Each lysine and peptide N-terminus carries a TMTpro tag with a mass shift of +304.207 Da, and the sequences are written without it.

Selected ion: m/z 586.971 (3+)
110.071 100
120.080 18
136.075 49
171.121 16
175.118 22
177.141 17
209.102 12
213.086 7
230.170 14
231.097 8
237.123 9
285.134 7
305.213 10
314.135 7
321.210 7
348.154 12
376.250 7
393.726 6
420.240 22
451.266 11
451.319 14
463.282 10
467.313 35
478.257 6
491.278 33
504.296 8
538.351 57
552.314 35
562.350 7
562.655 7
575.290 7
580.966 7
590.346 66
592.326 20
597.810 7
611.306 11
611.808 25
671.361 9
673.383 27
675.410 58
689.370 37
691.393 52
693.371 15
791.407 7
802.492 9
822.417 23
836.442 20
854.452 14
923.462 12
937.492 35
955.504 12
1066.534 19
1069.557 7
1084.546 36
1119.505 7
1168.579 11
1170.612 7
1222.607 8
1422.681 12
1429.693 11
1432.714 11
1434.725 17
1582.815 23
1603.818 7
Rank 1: GTETETFHTIYR
Reliability: very strong
Other contenders: none close
Mods: only the fixed ones | Formula: C72[13C]7H120N18[15N]2O25 | Calculated mass: 1757.8909 Da | Explained intensity: 38% | Cleavages seen: 9 of 11 | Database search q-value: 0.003 | Protein: Transmembrane protein 186 (Tmem186, Q9CR76) | Protein positions: 50-61 | Order taken from the database: G1-T2, I10-Y11
Identified fragments:
110.07 → imm. H
136.08 → imm. Y
689.37 → y5
937.49 → y7
552.31 → y4
822.42 → b5
175.12 → y1
836.44 → y6
592.33 → b3
1066.53 → y8
120.08 → imm. F
693.37 → b4
923.46 → b6
451.27 → y3
305.21 → intact tag
463.28 → b2
671.36 → y5-H2O
575.29 → y9-H2O++
580.97 → precursor-H2O+++

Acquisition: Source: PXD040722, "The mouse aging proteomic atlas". The sample analysed here came from Mus musculus. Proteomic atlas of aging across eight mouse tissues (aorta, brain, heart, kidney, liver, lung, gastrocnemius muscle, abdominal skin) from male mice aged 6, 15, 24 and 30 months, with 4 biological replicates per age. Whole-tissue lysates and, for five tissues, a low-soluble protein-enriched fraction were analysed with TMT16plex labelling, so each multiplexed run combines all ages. The sample: strain: C57BL/6J; genotype: wild type; mixed in run: ages 6, 15, 24 and 30 months. The protease here was trypsin. Acquired on Orbitrap Fusion Lumos.